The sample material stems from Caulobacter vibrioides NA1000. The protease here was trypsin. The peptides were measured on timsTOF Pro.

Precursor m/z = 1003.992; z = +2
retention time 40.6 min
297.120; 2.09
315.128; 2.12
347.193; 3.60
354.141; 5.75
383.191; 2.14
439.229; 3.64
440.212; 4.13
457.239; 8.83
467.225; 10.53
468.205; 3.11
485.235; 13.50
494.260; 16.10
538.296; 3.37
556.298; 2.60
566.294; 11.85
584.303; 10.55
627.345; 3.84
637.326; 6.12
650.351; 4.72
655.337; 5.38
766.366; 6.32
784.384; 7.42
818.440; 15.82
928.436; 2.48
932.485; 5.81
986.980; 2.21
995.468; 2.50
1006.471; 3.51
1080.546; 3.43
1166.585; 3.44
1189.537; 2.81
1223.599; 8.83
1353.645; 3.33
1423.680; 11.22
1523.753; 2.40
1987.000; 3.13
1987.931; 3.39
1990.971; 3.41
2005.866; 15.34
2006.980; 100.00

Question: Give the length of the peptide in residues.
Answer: A total of 20 residues.

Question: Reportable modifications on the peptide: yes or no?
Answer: None to report.

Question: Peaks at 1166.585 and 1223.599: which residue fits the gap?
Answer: With a residue mass of 57.021, glycine (G) matches the gap of 57.014.

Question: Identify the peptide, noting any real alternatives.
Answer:
1. EGQGIVAEGSFNPAGVFEAK 99%

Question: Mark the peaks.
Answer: 297.120: b3-H2O, 315.128: b3, 347.193: y3, 354.141: b4-H2O, 457.239: a5, 467.225: b5-H2O, 468.205: b5-NH3, 485.235: b5, 494.260: y4, 566.294: b6-H2O, 584.303: b6, 627.345: a7, 637.326: b7-H2O, 650.351: y6, 655.337: b7, 766.366: b8-H2O, 784.384: b8, 818.440: y8, 928.436: b10, 932.485: y9, 995.468: precursor-NH3^2, 1166.585: y11, 1189.537: b12, 1223.599: y12, 1423.680: y14, 2006.980: precursor